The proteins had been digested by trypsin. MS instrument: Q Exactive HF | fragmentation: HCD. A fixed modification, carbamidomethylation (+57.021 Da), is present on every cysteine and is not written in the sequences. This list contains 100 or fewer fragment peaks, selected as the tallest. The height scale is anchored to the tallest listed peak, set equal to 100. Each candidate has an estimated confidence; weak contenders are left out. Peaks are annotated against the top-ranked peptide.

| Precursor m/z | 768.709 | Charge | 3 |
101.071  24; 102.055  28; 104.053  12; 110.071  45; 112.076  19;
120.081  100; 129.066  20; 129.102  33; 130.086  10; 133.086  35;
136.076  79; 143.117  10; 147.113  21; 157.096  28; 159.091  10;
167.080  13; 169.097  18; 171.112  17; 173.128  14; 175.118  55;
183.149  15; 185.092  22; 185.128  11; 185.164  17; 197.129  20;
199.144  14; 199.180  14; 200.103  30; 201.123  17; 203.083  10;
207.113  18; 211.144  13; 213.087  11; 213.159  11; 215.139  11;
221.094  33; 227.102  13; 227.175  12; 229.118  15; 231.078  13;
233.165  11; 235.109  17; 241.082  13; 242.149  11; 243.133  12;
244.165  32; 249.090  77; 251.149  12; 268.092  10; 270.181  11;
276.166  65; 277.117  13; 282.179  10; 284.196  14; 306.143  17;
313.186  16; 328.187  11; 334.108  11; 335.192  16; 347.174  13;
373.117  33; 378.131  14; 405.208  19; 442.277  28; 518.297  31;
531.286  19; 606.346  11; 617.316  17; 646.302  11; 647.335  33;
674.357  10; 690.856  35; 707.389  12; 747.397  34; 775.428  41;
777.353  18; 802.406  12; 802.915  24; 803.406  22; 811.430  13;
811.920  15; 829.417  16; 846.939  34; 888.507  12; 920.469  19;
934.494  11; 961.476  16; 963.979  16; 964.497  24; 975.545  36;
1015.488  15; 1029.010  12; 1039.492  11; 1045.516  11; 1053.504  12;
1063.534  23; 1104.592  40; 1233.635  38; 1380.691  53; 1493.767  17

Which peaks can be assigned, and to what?
175.12: y1 +R, 276.17: y2 +T, 405.21: y3 +E, 518.30: y4 +I, 647.34: y5 +E, 775.43: y6 +K, 888.51: y7 +L, 975.55: y8 +S, 1104.59: y9 +E, 1233.64: y10 +E, 617.32: y10++, 1380.69: y11 +F, 690.86: y11++, 1493.77: y12 +L, 747.40: y12++, 811.43: y13++ +Q, 846.94: y14++ +A, 920.47: y15++ +F, 963.98: y16++ +S, 249.09: b2 +M[+15.9949]T, 378.13: b3 +E, 802.41: y13-H2O++, 802.92: y13-NH3++, 185.09: b2-CH4SO, 231.08: b2-H2O, 221.09: a2, 173.13: internal SL-CO, 200.10: internal AQ, 201.12: internal SL, 207.11: internal SF-CO, 215.14: internal EI-CO, 235.11: internal SF, 242.15: internal QL, 243.13: internal EI, 277.12: internal FE, 306.14: internal SFA, 313.19: internal AQL, 101.07: imm(Q), 102.06: imm(E), 104.05: imm(M), 120.08: imm(F)

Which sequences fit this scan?
M[+15.9949]TESFAQLFEESLKEIETR [99%]

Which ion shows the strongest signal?
Identity of m/z 120.081: imm(F) - the immonium ion of phenylalanine.